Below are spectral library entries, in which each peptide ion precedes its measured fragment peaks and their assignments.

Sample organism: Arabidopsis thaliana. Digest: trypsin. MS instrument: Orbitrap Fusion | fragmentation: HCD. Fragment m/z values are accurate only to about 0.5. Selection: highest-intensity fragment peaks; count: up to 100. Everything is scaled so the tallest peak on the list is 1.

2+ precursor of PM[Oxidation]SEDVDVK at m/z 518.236
201.15 / 0.302;
216.03 / 0.122;
217.11 / 0.100;
224.91 / 0.093;
228.17 / 0.184;
245.09 / 0.275 b2;
246.19 / 1.000 y2;
247.10 / 0.094;
261.09 / 0.088;
268.11 / 0.106;
286.14 / 0.096;
294.03 / 0.107;
311.24 / 0.138;
331.22 / 0.139;
332.17 / 0.096;
349.51 / 0.144;
352.25 / 0.120;
361.30 / 0.152 y3;
394.02 / 0.156;
401.82 / 0.090;
403.15 / 0.148;
414.72 / 0.087;
415.24 / 0.126;
422.19 / 0.159;
433.41 / 0.085;
440.75 / 0.118;
446.16 / 0.112;
451.93 / 0.109;
459.98 / 0.089;
460.52 / 0.108 y4;
461.24 / 0.270 b4;
461.91 / 0.089;
466.26 / 0.092;
467.71 / 0.167;
470.66 / 0.153;
472.50 / 0.165;
475.90 / 0.104;
479.55 / 0.172;
486.37 / 0.417;
487.62 / 0.198;
493.20 / 0.098;
497.44 / 0.103;
510.34 / 0.149;
511.49 / 0.105;
537.36 / 0.088;
546.30 / 0.172;
547.58 / 0.104;
556.24 / 0.147;
558.41 / 0.096;
562.34 / 0.132;
566.54 / 0.103;
575.25 / 0.117 y5;
576.24 / 0.516 b5;
584.36 / 0.312;
585.45 / 0.115;
585.90 / 0.106;
593.35 / 0.094;
596.12 / 0.226;
606.38 / 0.108;
613.65 / 0.258;
614.25 / 0.139;
617.40 / 0.128;
652.40 / 0.089;
657.42 / 0.090;
660.12 / 0.138;
668.40 / 0.187;
670.08 / 0.131;
676.68 / 0.104;
677.49 / 0.139;
678.73 / 0.107;
680.56 / 0.132;
685.38 / 0.100;
693.43 / 0.153;
694.79 / 0.097;
698.54 / 0.599;
704.69 / 0.106;
709.38 / 0.089;
712.71 / 0.329;
726.35 / 0.308;
727.41 / 0.091;
772.48 / 0.094;
790.54 / 0.637 b7;
791.49 / 0.982 y7;
792.75 / 0.299;
793.59 / 0.117;
809.69 / 0.139;
818.49 / 0.136;
827.59 / 0.635;
828.54 / 0.284;
854.20 / 0.113;
861.58 / 0.113;
874.56 / 0.247;
875.53 / 0.290;
876.30 / 0.105;
938.59 / 0.301 y8;
939.57 / 0.186 y8 isotope;
940.78 / 0.194;
1054.48 / 0.085;
1055.11 / 0.108;
1111.66 / 0.136
Posterior probability: 99%

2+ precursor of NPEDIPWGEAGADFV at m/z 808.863
212.16 / 0.175 b2;
213.08 / 0.120;
229.18 / 0.128;
230.04 / 0.271;
231.03 / 0.183;
235.13 / 0.368;
236.07 / 0.126;
244.18 / 0.280;
245.13 / 0.120;
246.19 / 0.280;
263.13 / 0.190;
265.12 / 0.346 y2;
284.23 / 0.203;
299.13 / 0.131;
315.19 / 0.426;
316.18 / 0.206;
330.23 / 0.119;
341.27 / 0.260 b3;
342.18 / 0.269;
343.18 / 0.293;
358.26 / 0.132;
359.43 / 0.188;
385.27 / 0.187;
386.14 / 0.237;
387.24 / 0.131;
398.16 / 0.120;
402.22 / 0.122;
404.22 / 0.193;
412.21 / 0.141;
413.04 / 0.154;
414.23 / 0.132;
427.21 / 0.131;
430.36 / 0.149;
431.33 / 0.172;
438.26 / 0.118 b4-H2O;
439.16 / 0.244 b4-NH3;
455.22 / 0.203;
456.26 / 1.000 b4;
457.27 / 0.367 b4 isotope;
458.33 / 0.212;
462.30 / 0.128;
470.28 / 0.326;
475.24 / 0.138;
483.25 / 0.156;
484.20 / 0.127;
488.44 / 0.155;
501.22 / 0.230;
502.26 / 0.249;
503.31 / 0.218;
512.50 / 0.123;
519.14 / 0.127;
541.34 / 0.488 a5;
542.24 / 0.146;
551.31 / 0.166 b5-H2O;
552.39 / 0.260 b5-NH3;
553.33 / 0.149;
555.46 / 0.203;
556.42 / 0.116;
561.46 / 0.163;
569.34 / 0.637 b5;
570.29 / 0.211 b5 isotope;
574.24 / 0.146;
580.23 / 0.116;
581.30 / 0.167;
598.48 / 0.147;
648.32 / 0.124 b6-H2O;
649.31 / 0.117;
651.65 / 0.165;
661.43 / 0.118;
666.36 / 0.123 b6;
669.37 / 0.246;
675.34 / 0.121;
709.47 / 0.280;
784.49 / 0.833;
785.67 / 0.406;
790.48 / 0.198;
796.56 / 0.371;
850.62 / 0.206;
851.67 / 0.347;
852.50 / 0.194;
909.59 / 0.178 b8;
943.69 / 0.481;
1036.69 / 0.160;
1037.63 / 0.192;
1038.61 / 0.272 b9;
1039.52 / 0.138 b9 isotope;
1048.61 / 0.386 y10;
1049.74 / 0.190 y10 isotope;
1090.79 / 0.235;
1122.70 / 0.195;
1150.70 / 0.185;
1204.87 / 0.304;
1206.78 / 0.253;
1207.74 / 0.388;
1208.73 / 0.188;
1275.92 / 0.385;
1342.82 / 0.186;
1343.71 / 0.120;
1370.89 / 0.381;
1371.83 / 0.153
Posterior probability: 99%

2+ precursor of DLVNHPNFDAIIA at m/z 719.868
201.11 / 0.108 a2;
203.14 / 0.288 y2;
217.09 / 0.042;
227.22 / 0.037;
228.16 / 0.039;
229.11 / 0.152 b2;
230.99 / 0.052;
243.22 / 0.034;
245.09 / 0.052;
248.07 / 0.040;
283.18 / 0.042;
284.19 / 0.060;
298.14 / 0.035;
301.14 / 0.047;
316.13 / 0.050;
328.28 / 0.052 b3;
344.20 / 0.120;
359.41 / 0.044;
395.14 / 0.036;
412.55 / 0.045;
414.20 / 0.036;
437.24 / 0.046;
439.56 / 0.038;
442.22 / 0.051 b4;
446.27 / 0.036;
454.36 / 0.036;
457.43 / 0.074;
459.23 / 0.051;
460.49 / 0.060;
463.34 / 0.040;
466.26 / 0.052;
473.38 / 0.037;
474.29 / 0.044;
491.12 / 0.058;
517.46 / 0.039;
527.08 / 0.134 b9²⁺;
534.25 / 0.054;
535.37 / 0.042;
543.24 / 0.063;
545.35 / 0.045;
548.45 / 0.049;
551.30 / 0.117 a5;
552.25 / 0.047;
555.36 / 0.100;
557.19 / 0.047;
560.65 / 0.037;
562.49 / 0.130 b5-NH3;
574.50 / 0.043;
579.42 / 0.204 b5;
580.32 / 0.091 b5 isotope;
587.52 / 0.056;
589.14 / 0.039;
594.45 / 0.040;
606.16 / 0.042;
612.21 / 0.035;
630.70 / 0.040;
639.59 / 0.039;
647.42 / 0.047;
654.38 / 0.035;
666.40 / 0.042;
675.75 / 0.038;
676.54 / 0.041 b6;
682.42 / 0.037;
683.52 / 0.038;
692.50 / 0.051;
702.46 / 0.054;
703.42 / 0.037;
725.34 / 0.058;
726.46 / 0.044;
779.51 / 0.083;
780.45 / 0.037;
790.53 / 0.049 b7;
796.52 / 0.057;
824.49 / 0.067;
825.53 / 0.036;
860.39 / 0.039;
878.60 / 0.104;
879.63 / 0.050;
895.65 / 0.053;
909.48 / 0.052;
937.60 / 0.074 b8;
991.66 / 0.045;
1024.62 / 0.045;
1035.76 / 0.035;
1052.69 / 0.336 b9;
1053.70 / 0.153 b9 isotope;
1095.67 / 0.079;
1096.57 / 0.037;
1106.67 / 0.067 b10-NH3;
1121.62 / 0.038;
1123.71 / 1.000 b10;
1124.81 / 0.611 b10 isotope;
1126.63 / 0.038;
1192.87 / 0.065;
1208.83 / 0.161 a11;
1209.77 / 0.069;
1219.72 / 0.042 b11-NH3;
1220.61 / 0.034 b11-NH3 isotope;
1236.82 / 0.680 b11;
1237.99 / 0.475 b11 isotope
Posterior probability: 99%